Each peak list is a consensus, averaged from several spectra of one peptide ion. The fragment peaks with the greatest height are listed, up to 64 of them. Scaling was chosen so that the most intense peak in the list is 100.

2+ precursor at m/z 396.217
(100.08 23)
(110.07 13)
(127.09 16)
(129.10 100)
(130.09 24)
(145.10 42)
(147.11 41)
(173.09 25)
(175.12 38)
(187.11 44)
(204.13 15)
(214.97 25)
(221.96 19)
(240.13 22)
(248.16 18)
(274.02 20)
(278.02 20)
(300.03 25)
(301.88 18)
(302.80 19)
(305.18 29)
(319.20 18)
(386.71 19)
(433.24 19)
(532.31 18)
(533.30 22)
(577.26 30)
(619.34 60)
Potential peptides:
1. ATSVQTGK	high, 99%
Modifications: none | Formula: C32H58N10O13 | Calculated monoisotopic mass: 790.4185 Da | Matched intensity: 53% | Bonds covered: 6 of 7 | Source protein: Glutamate/gamma-aminobutyrate antiporter (gadC, P63235) | Location: 2-9 | Residues whose order the peaks leave open: A1-T2
Annotated peaks: 147.11 [y(1)+] | 204.13 [y(2)+] | 305.18 [y(3)+] | 433.24 [y(4)+] | 532.31 [y(5)+] | 619.34 [y(6)+] | 173.09 [b(2)+] | 129.10 [y(1)-H2O+] | 130.09 [y(1)-NH3+] | 187.11 [y(2)-NH3+] | 145.10 [a(2)+]

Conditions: The material is from Escherichia coli. Ions fragmented via HCD.